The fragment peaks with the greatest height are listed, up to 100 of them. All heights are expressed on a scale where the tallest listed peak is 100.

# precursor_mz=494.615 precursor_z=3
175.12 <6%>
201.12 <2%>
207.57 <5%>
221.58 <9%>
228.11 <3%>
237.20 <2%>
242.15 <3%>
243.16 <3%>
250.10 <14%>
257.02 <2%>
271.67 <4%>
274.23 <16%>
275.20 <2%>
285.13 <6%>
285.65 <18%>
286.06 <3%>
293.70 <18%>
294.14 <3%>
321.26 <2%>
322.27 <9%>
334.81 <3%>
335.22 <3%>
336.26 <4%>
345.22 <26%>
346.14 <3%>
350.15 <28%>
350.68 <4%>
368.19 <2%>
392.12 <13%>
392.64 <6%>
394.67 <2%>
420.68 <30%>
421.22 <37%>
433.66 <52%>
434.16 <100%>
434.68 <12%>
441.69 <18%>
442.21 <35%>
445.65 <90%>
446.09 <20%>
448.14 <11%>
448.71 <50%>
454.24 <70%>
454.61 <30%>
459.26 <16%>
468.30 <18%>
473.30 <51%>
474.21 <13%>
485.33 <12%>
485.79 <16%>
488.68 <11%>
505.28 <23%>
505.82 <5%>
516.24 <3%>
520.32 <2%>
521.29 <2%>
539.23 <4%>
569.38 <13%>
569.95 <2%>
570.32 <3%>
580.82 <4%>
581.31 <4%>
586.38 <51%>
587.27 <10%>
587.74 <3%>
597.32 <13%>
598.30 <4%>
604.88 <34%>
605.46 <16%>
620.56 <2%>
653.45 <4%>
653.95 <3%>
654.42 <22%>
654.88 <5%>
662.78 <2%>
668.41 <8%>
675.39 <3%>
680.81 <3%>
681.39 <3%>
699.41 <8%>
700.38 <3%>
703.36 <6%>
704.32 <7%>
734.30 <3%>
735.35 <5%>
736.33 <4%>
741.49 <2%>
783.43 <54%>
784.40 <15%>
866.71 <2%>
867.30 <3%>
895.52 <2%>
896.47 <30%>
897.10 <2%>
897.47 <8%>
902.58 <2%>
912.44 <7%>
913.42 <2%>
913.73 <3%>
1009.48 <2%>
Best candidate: (+304.21)-YAEDIIQAVR (0.99)
PTMs: a TMTpro tag on the N-terminus | Formula: C60[13C]7H109N15[15N]2O20 | Calculated mass: 1480.8210 Da | Bond coverage: 8 of 9 | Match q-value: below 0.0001 | From protein: TIR domain-containing protein (KY5_1256, A0A291Q477) | Organism: Streptomyces formicae | Precursor neutral mass: 1480.823 Da
Peaks accounted for: 783.43 = b(4); 586.38 = y(5); 473.30 = y(4); 448.71 = b(5)++; 604.88 = b(8)++; 896.47 = b(5); 350.15 = y(6)++; 345.22 = y(3); 505.28 = b(6)++; 654.42 = b(9)++; 293.70 = y(5)++; 468.30 = b(1); 274.23 = y(2); 784.40 = b(4) M+1; 569.38 = b(7)++ or y(5)-NH3; 474.21 = y(4) M+1; 488.68 = precursor-H2O+++; 587.27 = y(5) M+1; 699.41 = y(6); 668.41 = b(3); 175.12 = y(1); 700.38 = y(6) M+1; 521.29 = b(2)-H2O; 1009.48 = b(6)

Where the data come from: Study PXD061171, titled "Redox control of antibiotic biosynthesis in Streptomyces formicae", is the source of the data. Sample from Streptomyces formicae. Proteolytic enzyme: trypsin. The instrument was Orbitrap Eclipse, and the fragmentation method was CID. Low-resolution MS/MS; allow 0.5 m/z on fragment masses.